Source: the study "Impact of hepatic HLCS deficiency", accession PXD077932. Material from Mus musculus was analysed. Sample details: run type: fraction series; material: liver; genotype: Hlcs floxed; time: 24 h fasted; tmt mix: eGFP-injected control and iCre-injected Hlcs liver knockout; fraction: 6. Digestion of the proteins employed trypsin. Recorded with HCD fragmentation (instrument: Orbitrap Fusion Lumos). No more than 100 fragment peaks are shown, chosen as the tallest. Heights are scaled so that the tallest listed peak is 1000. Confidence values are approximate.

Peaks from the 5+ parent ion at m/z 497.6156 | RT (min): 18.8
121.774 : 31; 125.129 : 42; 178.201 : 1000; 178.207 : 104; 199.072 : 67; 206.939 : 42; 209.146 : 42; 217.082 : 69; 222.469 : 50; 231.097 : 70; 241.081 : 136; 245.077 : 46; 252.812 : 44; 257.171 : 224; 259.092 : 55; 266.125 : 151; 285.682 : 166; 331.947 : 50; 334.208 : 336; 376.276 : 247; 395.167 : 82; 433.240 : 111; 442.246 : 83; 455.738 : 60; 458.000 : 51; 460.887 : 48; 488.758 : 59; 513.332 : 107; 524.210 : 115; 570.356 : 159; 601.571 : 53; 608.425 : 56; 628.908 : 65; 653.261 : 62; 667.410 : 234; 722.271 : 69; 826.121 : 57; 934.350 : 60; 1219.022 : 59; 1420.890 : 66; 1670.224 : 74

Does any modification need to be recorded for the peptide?
Yes. On the peptide: a TMT 6/10/11-plex tag on K19.

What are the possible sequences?
HQEEESETEEDEEDTPGHK(tmt) (0.99)

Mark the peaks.
334.21 = y_4++; 376.28 = y_1; 667.41 = y_4; 257.17 = y_2++; 285.68 = y_3++; 570.36 = y_3; 266.13 = b_2; 241.08 = int(EE-H2O); 524.21 = b_4; 433.24 = y_6-H2O++; 513.33 = y_2; 442.25 = y_6++; 395.17 = b_3; 231.10 = int(ET); 722.27 = b_6-H2O; 217.08 = int(ES); 199.07 = int(ES-H2O); 259.09 = int(EE); 245.08 = int(ED)

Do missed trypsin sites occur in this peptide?
No missed cleavages.

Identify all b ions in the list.
b2, b3 and b4.

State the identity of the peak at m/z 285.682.
At m/z 285.682 the ion is y_3++, which denotes the last 3 residues (GHK), charge 2+.

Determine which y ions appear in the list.
y1, y2, y3, y4 and y6.